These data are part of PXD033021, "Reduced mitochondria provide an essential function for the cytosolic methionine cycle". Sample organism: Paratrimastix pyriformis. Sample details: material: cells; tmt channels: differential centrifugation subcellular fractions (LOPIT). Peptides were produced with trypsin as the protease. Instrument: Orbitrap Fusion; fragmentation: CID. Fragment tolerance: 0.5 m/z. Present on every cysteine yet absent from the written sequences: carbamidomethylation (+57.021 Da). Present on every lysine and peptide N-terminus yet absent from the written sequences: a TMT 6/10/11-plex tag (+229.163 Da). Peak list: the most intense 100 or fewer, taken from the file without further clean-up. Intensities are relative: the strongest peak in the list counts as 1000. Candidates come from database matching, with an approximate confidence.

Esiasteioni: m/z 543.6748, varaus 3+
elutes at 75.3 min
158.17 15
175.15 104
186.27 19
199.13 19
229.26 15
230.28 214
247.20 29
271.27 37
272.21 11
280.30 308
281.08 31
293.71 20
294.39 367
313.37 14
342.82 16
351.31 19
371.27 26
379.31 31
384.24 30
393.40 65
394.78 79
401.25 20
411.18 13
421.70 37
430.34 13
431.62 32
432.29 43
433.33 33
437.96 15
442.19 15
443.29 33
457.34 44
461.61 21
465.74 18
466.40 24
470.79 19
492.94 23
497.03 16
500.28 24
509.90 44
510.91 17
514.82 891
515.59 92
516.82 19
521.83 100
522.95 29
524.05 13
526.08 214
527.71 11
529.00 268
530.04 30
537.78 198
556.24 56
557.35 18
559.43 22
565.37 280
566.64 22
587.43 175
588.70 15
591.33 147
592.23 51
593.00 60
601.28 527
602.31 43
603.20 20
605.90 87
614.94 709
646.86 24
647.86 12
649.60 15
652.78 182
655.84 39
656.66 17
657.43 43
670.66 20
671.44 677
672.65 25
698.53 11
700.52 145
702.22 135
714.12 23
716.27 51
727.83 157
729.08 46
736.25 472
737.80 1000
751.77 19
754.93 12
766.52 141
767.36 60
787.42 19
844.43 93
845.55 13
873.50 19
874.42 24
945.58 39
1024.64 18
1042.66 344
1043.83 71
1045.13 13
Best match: KPTGADTVLLR (99%)
Mods: only the fixed ones
Elemental formula: C67[13C]8H131N17[15N]2O20
Calculated mass: 1628.0027 Da
Precursor error: -0.1 ppm
Explained intensity: 50%
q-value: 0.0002
Species: Paratrimastix pyriformis
Precursor neutral mass: 1628.003 Da
Ions assigned: y1 +R at 175.15 | y3 +LL at 401.25 | y4 +V at 500.28 | y5 +T at 601.28 | y8 +GAD at 844.43 | y9 +T at 945.58 | y10 +P at 1042.66 | y10^2 at 521.83 | b1 +K at 587.43 | b1^2 at 294.39 | b5^2 at 457.34 | b6^2 +D at 514.82 | b7^2 +T at 565.37 | b8^2 +V at 614.94 | b9^2 +L at 671.44 | b10^2 +L at 727.83 | b8-H2O^2 at 605.90 | a1 at 559.43 | precursor-H2O^3 at 537.78 | y5+i at 602.31 | y8+i at 845.55 | y10+i at 1043.83